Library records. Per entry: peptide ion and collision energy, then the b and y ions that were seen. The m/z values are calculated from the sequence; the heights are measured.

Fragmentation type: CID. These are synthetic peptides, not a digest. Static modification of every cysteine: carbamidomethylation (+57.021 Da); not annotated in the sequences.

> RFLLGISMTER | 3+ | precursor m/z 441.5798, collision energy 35
175.1190 48 y1+
265.6761 32 b4++
268.6285 285 y4++
294.1868 79 b5++
304.1616 174 y2+
312.1445 999 y5++
350.7289 619 b6++
368.6866 174 y6++
394.2449 587 b7++
397.1973 190 y7++
405.2092 745 y3+
417.2609 95 b3+
453.7393 32 y8++
459.7651 127 b8++
510.2890 285 b9++
530.3449 190 b4+
536.2497 476 y4+
574.8102 79 b10++
583.8156 48 y10++
587.3664 919 b5+
623.2817 856 y5+
700.4504 777 b6+
736.3658 32 y6+
787.4825 190 b7+
793.3873 32 y7+

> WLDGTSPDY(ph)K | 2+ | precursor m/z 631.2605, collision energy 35
300.1707 190 b2+
345.1307 20 y5++
390.1425 210 y2+
415.1976 100 b3+
472.2191 60 b4+
481.6788 30 y8++
505.1694 80 y3+
538.2208 300 y9++
573.2667 230 b5+
602.2222 509 y4+
660.2988 110 b6+
689.2542 360 y5+
757.3515 70 b7+
790.3019 80 y6+
847.3234 260 y7+
872.3785 170 b8+
962.3503 999 y8+
1075.4343 60 y9+
1115.4081 80 b9+

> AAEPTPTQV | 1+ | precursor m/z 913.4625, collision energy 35
444.2453 480 y4+
470.2245 20 b5+
545.2930 20 y5+
642.3457 999 y6+
668.3250 70 b7+
771.3883 130 y7+
796.3835 240 b8+
842.4254 10 y8+

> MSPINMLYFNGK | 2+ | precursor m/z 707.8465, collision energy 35
318.1772 20 y3+
429.2166 20 b4+
465.2456 60 y4+
543.2595 20 b5+
598.8102 999 y10++
628.3090 90 y5+
642.3263 50 y11++
674.3000 30 b6+
741.3930 70 y6+
787.3841 30 b7+
872.4335 40 y7+
950.4474 30 b8+
986.4764 100 y8+
1097.5159 10 b9+
1196.6133 80 y10+
1211.5587 10 b10+

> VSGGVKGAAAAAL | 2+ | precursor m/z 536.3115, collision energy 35
187.1077 10 b2+
203.1390 120 y2+
274.1761 30 y3+
301.1506 20 b4+
345.2133 30 y4+
386.2398 20 y9++
400.2191 90 b5+
414.7505 20 y10++
416.2504 30 y5+
435.2456 659 b11++
443.2613 20 y11++
470.7642 999 b12++
486.7773 30 y12++
487.2875 20 y6+
528.3140 120 b6+
656.3726 40 b8+
672.4039 60 y8+
727.4097 70 b9+
771.4723 20 y9+
798.4468 130 b10+
869.4839 390 b11+
885.5153 30 y11+
940.5211 110 b12+

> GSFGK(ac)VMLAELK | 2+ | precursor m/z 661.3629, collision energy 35
260.1969 180 y2+
292.1292 10 b3+
349.1506 40 b4+
375.1862 50 b7++
389.2395 310 y3+
460.2766 539 y4+
487.2912 20 y8++
515.8019 70 y9++
519.2562 300 b5+
573.3607 370 y5+
588.3101 20 b11++
589.3361 899 y10++
618.3246 350 b6+
632.8521 70 y11++
704.4011 819 y6+
749.3651 150 b7+
803.4695 999 y7+
862.4492 330 b8+
933.4863 320 b9+
973.5751 170 y8+
1030.5966 380 y9+
1062.5288 280 b10+
1175.6129 230 b11+
1177.6649 30 y10+

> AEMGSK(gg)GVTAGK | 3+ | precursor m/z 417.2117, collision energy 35
188.6132 20 y4++
201.0870 240 b2+
204.1343 20 y2+
275.1714 40 y3+
332.1275 40 b3+
359.6631 80 b6++
376.2191 240 y4+
388.1738 80 b7++
389.1489 40 b4+
431.2431 50 y8++
437.7080 60 b8++
459.7538 250 y9++
475.2875 50 y5+
476.1810 30 b5+
488.2318 20 b9++
523.7504 10 b10++
525.2740 999 y10++
532.3090 180 y6+
589.7953 60 y11++
775.3403 10 b7+

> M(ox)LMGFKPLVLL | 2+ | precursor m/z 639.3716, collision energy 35
245.1860 190 y2+
392.1672 70 b3+
411.2061 110 b7++
443.7917 20 y8++
449.1887 10 b4+
509.3119 220 y9++
517.2823 150 b9++
554.3912 90 y5+
565.8539 60 y10++
573.8243 999 b10++
596.2571 360 b5+
682.4861 60 y6+
724.3521 50 b6+
829.5546 10 y7+
886.5760 120 y8+
934.4889 30 b8+
1017.6165 30 y9+
1033.5573 360 b9+
1146.6414 40 b10+

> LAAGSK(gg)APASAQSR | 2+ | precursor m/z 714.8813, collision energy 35
256.1656 40 b3+
262.1510 60 y2+
313.1870 20 b4+
390.2096 120 y3+
400.2191 50 b5+
441.2456 20 b9++
461.2467 150 y4+
515.2755 90 y9++
548.2787 280 y5+
558.7914 140 y10++
587.3022 360 y11++
619.3158 80 y6+
622.8207 859 y12++
627.8255 20 b13++
642.3569 400 b6+
658.3393 380 y13++
787.4057 999 y8+
810.4468 20 b8+
881.4839 130 b9+
968.5160 80 b10+
1029.5436 180 y9+
1039.5531 60 b11+
1116.5756 60 y10+
1167.6117 50 b12+
1173.5970 50 y11+
1244.6342 20 y12+
1254.6437 20 b13+

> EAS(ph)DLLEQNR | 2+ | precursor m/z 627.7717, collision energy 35
201.0870 10 b2+
289.1619 220 y2+
368.0854 80 b3+
386.7192 30 y6++
417.2205 629 y3+
444.2327 10 y7++
483.1123 30 b4+
527.7319 70 y8++
546.2631 999 y4+
563.2504 30 y9++
596.1964 110 b5+
659.3471 509 y5+
709.2804 30 b6+
772.4312 70 y6+
838.3230 40 b7+
887.4581 20 y7+
966.3816 30 b8+
1054.4564 40 y8+
1080.4246 20 b9+

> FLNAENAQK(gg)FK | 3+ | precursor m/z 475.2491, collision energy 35
147.1128 30 y1+
261.1598 150 b2+
268.6632 10 y3++
294.1812 140 y2+
332.6925 50 y4++
368.2110 70 y5++
375.2027 30 b3+
425.2325 100 y6++
446.2398 70 b4+
489.7538 30 y7++
525.2723 90 y8++
536.3191 280 y3+
565.7831 60 b9++
575.2824 70 b5+
582.2938 999 y9++
639.3173 130 b10++
664.3777 200 y4+
689.3253 140 b6+
735.4148 40 y5+
760.3624 20 b7+
849.4577 20 y6+
888.4210 20 b8+
978.5003 10 y7+